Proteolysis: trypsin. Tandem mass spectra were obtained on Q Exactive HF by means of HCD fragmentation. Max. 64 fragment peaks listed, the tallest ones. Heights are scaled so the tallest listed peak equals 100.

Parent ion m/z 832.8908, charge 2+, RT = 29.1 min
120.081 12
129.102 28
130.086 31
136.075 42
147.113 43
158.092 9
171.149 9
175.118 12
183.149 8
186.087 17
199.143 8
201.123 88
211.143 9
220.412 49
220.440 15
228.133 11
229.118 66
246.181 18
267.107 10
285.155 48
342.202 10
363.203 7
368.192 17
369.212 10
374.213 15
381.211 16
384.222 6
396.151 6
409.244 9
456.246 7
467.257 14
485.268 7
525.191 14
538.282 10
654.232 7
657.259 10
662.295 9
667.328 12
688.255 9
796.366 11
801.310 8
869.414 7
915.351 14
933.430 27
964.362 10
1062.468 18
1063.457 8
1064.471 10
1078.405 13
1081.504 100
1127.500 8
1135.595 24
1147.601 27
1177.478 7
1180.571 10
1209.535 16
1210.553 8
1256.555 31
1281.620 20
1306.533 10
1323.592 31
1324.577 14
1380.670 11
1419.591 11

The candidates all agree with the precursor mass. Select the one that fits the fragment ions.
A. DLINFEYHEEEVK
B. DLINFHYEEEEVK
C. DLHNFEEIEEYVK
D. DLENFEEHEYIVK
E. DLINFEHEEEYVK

E, that is, DLINFEHEEEYVK. Number of matched b and y ions: 11 for A, 10 for B, 9 for C, 5 for D and 17 for E.

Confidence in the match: 99%
Interpreted peaks: 120.081 immonium F | 129.102 y(1)-18 | 130.086 y(1)-17 | 136.075 immonium Y | 147.113 y(1) | 201.123 a(2) | 228.133 internal-IN | 229.118 b(2) | 246.181 y(2) | 267.107 internal-EH | 342.202 b(3) | 396.151 internal-EHE | 409.244 y(3) | 456.246 b(4) | 525.191 internal-EHEE | 538.282 y(4) | 662.295 y(10)^2 | 667.328 y(5) | 796.366 y(6) | 869.414 b(7) | 933.430 y(7) | 1062.468 y(8) | 1127.500 b(9) | 1209.535 y(9) | 1323.592 y(10) | 1419.591 b(11)